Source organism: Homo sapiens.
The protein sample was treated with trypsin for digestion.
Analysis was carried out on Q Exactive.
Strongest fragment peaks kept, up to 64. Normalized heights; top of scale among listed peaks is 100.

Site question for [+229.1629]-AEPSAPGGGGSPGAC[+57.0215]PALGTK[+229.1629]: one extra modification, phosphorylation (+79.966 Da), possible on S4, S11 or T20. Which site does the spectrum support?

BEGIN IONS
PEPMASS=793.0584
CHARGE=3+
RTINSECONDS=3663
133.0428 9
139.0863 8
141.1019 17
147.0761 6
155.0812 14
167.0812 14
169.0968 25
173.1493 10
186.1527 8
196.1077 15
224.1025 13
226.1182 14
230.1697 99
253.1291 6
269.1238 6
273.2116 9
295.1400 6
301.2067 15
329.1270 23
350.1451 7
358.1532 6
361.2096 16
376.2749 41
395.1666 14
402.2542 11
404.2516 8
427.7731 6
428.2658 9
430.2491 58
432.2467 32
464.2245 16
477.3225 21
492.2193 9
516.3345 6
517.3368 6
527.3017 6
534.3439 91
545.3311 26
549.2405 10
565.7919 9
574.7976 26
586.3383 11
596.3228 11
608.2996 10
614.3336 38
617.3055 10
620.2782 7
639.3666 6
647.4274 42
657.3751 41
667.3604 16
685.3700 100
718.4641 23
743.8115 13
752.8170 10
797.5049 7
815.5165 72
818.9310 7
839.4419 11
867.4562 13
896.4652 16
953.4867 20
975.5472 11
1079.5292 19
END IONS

The modification must be on S11, not on S4, to fit b4 at 614.3336, b5 at 685.3700 and b9 at 953.4867. Agreement with y3 at 534.3439, y4 at 647.4274 and y6 at 815.5165 is found for S11 but not for T20. The position is S11, as in [+229.1629]-AEPSAPGGGGS[+79.9663]PGAC[+57.0215]PALGTK[+229.1629].

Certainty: secure, 99%
Identified fragments: Imm-C(cam) at 133.0428 | AP-CO internal at 141.1019 | PG internal at 155.0812 | AP internal at 169.0968 | APG internal at 226.1182 | cleaved tag at 230.1697 | PGGG internal at 269.1238 | a1 at 273.2116 | b1 at 301.2067 | AC[+57.0215]P internal at 329.1270 | y1 at 376.2749 | a2 at 402.2542 | b2 at 430.2491 | y2 at 477.3225 | y3-H2O at 516.3345 | b3 at 527.3017 | y3 at 534.3439 | a4 at 586.3383 | b4-H2O at 596.3228 | b4 at 614.3336 | y4 at 647.4274 | a5 at 657.3751 | b5-H2O at 667.3604 | b5 at 685.3700 | y5 at 718.4641 | y6-H2O at 797.5049 | y6 at 815.5165 | b7 at 839.4419 | b8 at 896.4652 | b9 at 953.4867 | y7 at 975.5472 | b11-H3PO4 at 1079.5292